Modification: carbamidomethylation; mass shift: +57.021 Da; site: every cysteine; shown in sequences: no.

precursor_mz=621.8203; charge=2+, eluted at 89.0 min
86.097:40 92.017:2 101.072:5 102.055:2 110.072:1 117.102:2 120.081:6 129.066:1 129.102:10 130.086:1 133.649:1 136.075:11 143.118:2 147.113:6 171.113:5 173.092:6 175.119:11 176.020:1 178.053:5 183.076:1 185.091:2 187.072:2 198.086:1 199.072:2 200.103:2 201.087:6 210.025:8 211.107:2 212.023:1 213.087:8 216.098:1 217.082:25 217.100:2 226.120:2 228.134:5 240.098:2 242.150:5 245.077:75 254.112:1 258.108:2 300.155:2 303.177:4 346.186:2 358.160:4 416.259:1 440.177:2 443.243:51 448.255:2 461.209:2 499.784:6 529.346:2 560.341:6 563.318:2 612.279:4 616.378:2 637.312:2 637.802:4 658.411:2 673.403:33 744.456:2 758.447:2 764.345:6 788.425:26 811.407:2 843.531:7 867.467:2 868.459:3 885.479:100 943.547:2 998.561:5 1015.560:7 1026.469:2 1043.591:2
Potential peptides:
  DELPDGSLLQR, confident, 99%
Elemental formula: C52H87N15O20
Calculated mass: 1241.6252 Da
Bond coverage: 9 of 10
Protein match: Secreted protein (PA0346, Q9I6E7)
Residues: 21-31
Termini: one end was not made by the enzyme
Order taken from the database: D1-E2
Explained peaks:
| m/z | ion |
|---|---|
| 885.48 | y8 |
| 245.08 | b2 |
| 443.24 | y8^2+ |
| 86.10 | immonium L/I |
| 673.40 | y6 |
| 788.43 | y7 |
| 217.08 | a2 |
| 175.12 | y1 |
| 213.09 | PD internal |
| 499.78 | y9^2+ |
| 242.15 | LQ internal |
| 998.56 | y9 |
| 101.07 | immonium Q |
| 358.16 | b3 |
| 303.18 | y2 |
| 868.46 | y8-NH3 |
| 102.06 | immonium E |
| 529.35 | y4 |
| 867.47 | y8-H2O |
| 185.09 | PD-CO internal |
| 616.38 | y5 |
| 416.26 | y3 |

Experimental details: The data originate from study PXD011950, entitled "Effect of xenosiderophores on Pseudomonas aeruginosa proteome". This one is from Pseudomonas aeruginosa PAO1. Experimental condition: strain: PAO1; material: cell lysate; medium: iron-starvation medium. Protein cleavage by trypsin. Measured on Q Exactive.